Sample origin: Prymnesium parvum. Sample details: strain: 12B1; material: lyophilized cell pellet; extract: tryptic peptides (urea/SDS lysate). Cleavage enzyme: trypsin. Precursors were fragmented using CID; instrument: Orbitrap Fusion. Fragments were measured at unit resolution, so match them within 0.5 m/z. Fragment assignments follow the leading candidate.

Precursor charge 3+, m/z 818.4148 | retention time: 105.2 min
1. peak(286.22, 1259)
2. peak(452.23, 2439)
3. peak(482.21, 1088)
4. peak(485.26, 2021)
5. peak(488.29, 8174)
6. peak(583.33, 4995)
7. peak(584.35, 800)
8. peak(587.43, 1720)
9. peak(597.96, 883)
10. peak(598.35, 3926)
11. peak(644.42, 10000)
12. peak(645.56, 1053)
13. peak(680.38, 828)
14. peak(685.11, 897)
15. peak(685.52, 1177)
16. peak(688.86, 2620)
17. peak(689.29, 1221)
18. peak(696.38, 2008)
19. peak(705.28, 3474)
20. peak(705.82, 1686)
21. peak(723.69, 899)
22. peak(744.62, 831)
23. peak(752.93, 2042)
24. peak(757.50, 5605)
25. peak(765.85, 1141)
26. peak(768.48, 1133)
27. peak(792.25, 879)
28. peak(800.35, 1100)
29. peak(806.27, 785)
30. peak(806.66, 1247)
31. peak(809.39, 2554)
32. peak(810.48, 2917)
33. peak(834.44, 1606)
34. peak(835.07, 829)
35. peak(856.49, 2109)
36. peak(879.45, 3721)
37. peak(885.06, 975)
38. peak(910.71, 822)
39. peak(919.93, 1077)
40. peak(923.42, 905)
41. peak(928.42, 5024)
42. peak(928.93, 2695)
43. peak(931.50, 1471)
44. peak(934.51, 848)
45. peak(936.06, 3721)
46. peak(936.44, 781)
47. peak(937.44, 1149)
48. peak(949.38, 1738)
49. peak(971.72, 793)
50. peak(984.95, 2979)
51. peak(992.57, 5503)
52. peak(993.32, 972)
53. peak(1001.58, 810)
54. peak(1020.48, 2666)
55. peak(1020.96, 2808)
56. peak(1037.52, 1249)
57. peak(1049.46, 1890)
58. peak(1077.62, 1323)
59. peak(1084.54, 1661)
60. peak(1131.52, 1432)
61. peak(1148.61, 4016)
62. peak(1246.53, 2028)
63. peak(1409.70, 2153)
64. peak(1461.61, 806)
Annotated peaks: y4 = 452.23; y5 +M = 583.33; y6 +I = 696.38; y7 +N = 810.48; y8 +L = 923.42; y9 +N = 1037.52; y12++ +PEL = 688.86; y13++ +K = 752.93; y14++ +Y = 834.44; y15++ +T = 885.06; y16++ +S = 928.42; y17++ +L = 984.95; y19++ +QA = 1084.54; y19+++ = 723.69; b3 +DAV = 286.22; b5 +QA = 485.26; b6 +L = 598.35; b7 +S = 685.52; b9 +TY = 949.38; b10 +K = 1077.62; b14++ = 765.85; b16++ +LN = 879.45; b17++ +I = 936.06; b18++ +M = 1001.58; b8-H2O = 768.48; b9-H2O = 931.50; b18-H2O++ = 992.57; y9-NH3 or y18++ = 1020.48; y5 isotope = 584.35
Likeliest peptide: DAVQALSTYKPELNLNIMGM(+15.99)TK
Est. probability: 95%
Close rivals: none
Chemical formula: C106H177N27O35S2 | Theoretical neutral mass: 2452.2342 Da | Explained intensity: 48% | From protein: GST N-terminal domain-containing protein (AB1Y20_001968, A0AB34J7R3) | Taxon: Prymnesium parvum | Observed mass: 2452.223 Da | Stretches of unproven order: D1-V3, Q4-A5, P11-L13, G19-K22